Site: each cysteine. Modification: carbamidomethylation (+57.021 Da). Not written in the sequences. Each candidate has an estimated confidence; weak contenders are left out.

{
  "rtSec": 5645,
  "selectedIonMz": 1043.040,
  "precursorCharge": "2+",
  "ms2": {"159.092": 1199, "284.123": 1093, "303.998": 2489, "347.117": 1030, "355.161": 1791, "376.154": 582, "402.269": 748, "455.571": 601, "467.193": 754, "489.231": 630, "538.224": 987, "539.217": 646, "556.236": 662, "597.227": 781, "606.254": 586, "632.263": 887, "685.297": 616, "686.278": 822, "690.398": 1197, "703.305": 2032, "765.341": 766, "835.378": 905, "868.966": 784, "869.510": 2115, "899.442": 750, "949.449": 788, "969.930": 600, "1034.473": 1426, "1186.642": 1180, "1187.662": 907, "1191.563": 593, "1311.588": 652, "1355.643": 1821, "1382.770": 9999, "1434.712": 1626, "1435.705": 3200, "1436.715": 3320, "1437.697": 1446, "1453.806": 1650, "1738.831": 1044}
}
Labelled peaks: [(402.269, "y4"), (869.510, "y8"), (1186.642, "y11 +STE"), (1382.770, "y13 +PV"), (1453.806, "y14 +A"), (868.966, "y17^2 +PDA"), (632.263, "b6"), (703.305, "b7 +A"), (899.442, "b9 +PV"), (685.297, "b7-H2O"), (686.278, "b7-NH3"), (284.123, "int PDA"), (355.161, "int PDAA"), (159.092, "imm(W)")]
Best match: FSNPDAAPVSTEPAWLALAK
Conf.: 90%
Modifications: none | Elemental formula: C96H145N23O29 | Cleavages seen: 6 of 19 | Protein: Capping protein inhibiting regulator of actin dynamics (CRACD, F1MW73) | Organism: Bos taurus | Neutral mass: 2084.065 Da

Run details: The sample was prepared from Bos taurus. Sample conditions: material: testes parenchyma. Enzyme: trypsin. Fragment spectra were generated by HCD and measured on Q Exactive.